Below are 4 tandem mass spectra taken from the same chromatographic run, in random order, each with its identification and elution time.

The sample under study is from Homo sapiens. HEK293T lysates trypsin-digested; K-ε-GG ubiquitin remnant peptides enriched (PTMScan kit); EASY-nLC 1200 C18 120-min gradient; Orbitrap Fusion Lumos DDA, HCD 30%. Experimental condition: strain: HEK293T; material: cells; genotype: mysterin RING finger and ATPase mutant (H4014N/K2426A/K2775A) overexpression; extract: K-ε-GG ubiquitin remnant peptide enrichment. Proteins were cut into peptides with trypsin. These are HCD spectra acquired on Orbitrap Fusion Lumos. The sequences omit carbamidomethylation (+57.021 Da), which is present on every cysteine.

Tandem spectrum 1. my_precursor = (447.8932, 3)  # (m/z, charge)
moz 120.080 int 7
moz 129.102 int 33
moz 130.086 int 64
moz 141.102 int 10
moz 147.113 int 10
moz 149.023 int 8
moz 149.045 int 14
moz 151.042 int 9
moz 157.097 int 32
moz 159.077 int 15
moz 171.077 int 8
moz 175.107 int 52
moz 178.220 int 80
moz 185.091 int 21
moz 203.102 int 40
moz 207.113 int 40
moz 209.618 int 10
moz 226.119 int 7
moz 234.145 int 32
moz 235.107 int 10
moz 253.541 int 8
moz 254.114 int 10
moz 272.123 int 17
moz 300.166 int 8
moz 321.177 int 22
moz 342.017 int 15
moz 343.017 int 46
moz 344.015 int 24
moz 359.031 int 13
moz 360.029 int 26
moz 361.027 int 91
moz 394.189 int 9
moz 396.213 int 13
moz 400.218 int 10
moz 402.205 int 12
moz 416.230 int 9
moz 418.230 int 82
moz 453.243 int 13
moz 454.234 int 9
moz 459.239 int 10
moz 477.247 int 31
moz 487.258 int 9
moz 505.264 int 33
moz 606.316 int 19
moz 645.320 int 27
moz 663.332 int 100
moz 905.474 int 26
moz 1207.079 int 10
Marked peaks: 663.332 [y7], 418.230 [y4], 130.086 [y1-NH3], 175.107 [a2], 207.113 [SF-CO internal], 203.102 [b2], 129.102 [y1-H2O], 505.264 [y5], 234.145 [y2], 477.247 [SFK[GG] internal], 645.320 [y7-H2O], 905.474 [y8], 321.177 [y3], 185.091 [b2-H2O], 606.316 [y6], 272.123 [b3-H2O], 159.077 [GT internal], 453.243 [y8 2+], 147.113 [y1], 400.218 [y4-H2O], 209.618 [y4 2+], 235.107 [SF internal], 459.239 [SFK[GG]-H2O internal], 487.258 [y5-H2O], 300.166 [K[GG]G internal], 120.080 [imm(F)]
Interpretation: TTSFK[GG]GTSPSSK
Est. probability: 99%
Recorded at 32.6 min

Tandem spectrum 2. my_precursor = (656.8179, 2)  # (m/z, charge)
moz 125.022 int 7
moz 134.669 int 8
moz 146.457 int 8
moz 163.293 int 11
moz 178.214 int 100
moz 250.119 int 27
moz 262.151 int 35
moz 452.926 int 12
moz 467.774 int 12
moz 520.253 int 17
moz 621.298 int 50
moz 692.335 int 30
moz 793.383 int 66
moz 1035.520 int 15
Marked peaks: 793.383 [y7], 621.298 [b4], 262.151 [y2], 692.335 [b5], 250.119 [a2], 520.253 [b3], 1035.520 [y8]
Interpretation: NYK[GG]TAPFDSR
Est. probability: 99%
Recorded at 43.0 min

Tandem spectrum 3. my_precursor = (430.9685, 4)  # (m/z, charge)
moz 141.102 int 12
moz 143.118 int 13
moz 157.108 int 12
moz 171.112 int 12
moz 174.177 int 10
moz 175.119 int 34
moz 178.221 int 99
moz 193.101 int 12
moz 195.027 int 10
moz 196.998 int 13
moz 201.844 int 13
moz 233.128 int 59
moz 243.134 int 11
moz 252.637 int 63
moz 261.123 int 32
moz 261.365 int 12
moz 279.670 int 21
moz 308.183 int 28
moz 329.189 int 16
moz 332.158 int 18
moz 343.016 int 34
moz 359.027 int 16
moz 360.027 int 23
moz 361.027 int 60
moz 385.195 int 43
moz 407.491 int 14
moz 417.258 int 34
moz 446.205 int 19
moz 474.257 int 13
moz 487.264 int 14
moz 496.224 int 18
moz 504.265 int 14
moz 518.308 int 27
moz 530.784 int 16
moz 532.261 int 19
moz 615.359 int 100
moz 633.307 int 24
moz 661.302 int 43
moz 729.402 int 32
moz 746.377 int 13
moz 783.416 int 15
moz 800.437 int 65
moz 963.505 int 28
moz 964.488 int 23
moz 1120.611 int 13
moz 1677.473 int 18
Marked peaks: 615.359 [y4], 800.437 [y6], 233.128 [PY-CO internal], 661.302 [b6], 385.195 [b4], 417.258 [y2], 175.119 [y1], 729.402 [y5], 261.123 [PY internal], 963.505 [y7], 308.183 [y4 2+], 518.308 [y3], 532.261 [b5], 446.205 [PYAN internal], 530.784 [y8 2+], 783.416 [y6-NH3], 504.265 [a5], 193.101 [b4 2+], 157.108 [y1-H2O]
Interpretation: GGNRFEPYANPTK[GG]R
Est. probability: 99%
Recorded at 42.1 min

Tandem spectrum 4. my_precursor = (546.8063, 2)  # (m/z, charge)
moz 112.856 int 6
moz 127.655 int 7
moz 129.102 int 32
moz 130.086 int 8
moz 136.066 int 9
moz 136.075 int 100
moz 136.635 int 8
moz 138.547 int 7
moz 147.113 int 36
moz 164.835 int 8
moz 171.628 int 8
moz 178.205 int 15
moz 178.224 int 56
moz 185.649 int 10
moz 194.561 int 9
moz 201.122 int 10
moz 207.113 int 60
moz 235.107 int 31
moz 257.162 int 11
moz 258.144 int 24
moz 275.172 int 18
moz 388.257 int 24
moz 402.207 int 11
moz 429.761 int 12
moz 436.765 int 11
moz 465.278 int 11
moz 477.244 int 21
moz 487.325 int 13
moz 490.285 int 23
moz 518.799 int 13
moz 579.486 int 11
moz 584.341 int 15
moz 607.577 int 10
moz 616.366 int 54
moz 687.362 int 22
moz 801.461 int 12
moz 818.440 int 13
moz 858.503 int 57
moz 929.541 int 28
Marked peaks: 136.075 [imm(Y)], 207.113 [a2], 858.503 [y6], 616.366 [y5], 147.113 [y1], 129.102 [y1-H2O], 235.107 [b2], 929.541 [y7], 388.257 [y3], 258.144 [y2-NH3], 477.244 [b3], 275.172 [y2], 584.341 [K[GG]EVL internal], 487.325 [y4], 818.440 [b6], 429.761 [y6 2+], 257.162 [y2-H2O], 465.278 [y7 2+], 130.086 [y1-NH3]
Interpretation: YAK[GG]EVLQK
Est. probability: 99%
Recorded at 37.4 min